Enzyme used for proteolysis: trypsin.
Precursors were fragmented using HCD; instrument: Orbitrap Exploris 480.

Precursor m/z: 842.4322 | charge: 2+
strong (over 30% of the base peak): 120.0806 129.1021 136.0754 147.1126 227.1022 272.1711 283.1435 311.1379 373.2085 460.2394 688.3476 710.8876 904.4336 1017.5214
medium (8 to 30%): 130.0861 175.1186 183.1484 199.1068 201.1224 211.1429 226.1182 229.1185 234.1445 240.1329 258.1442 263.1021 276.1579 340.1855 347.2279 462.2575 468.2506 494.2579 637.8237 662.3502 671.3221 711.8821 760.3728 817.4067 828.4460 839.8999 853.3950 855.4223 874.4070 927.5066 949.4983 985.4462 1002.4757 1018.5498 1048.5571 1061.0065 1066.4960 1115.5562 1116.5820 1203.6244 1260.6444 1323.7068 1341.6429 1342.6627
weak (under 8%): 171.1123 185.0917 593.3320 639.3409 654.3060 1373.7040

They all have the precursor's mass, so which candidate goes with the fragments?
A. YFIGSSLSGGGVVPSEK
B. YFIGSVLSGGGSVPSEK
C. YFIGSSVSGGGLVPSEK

Answer B: YFIGSVLSGGGSVPSEK. Matched fragment ions of the b and y series: 9 for A, 12 for B and 8 for C.

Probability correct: 98%
Labelled peaks: 120.08 [immonium F]; 129.10 [y1-H2O]; 130.09 [y1-NH3]; 136.08 [immonium Y]; 147.11 [y1]; 258.14 [y2-H2O]; 276.16 [y2]; 283.14 [a2]; 311.14 [b2]; 460.24 [y4]; 760.37 [y8]; 817.41 [y9]; 904.43 [y10]; 1017.52 [y11]; 1116.58 [y12]; 1203.62 [y13]; 1260.64 [y14]; 1373.70 [y15]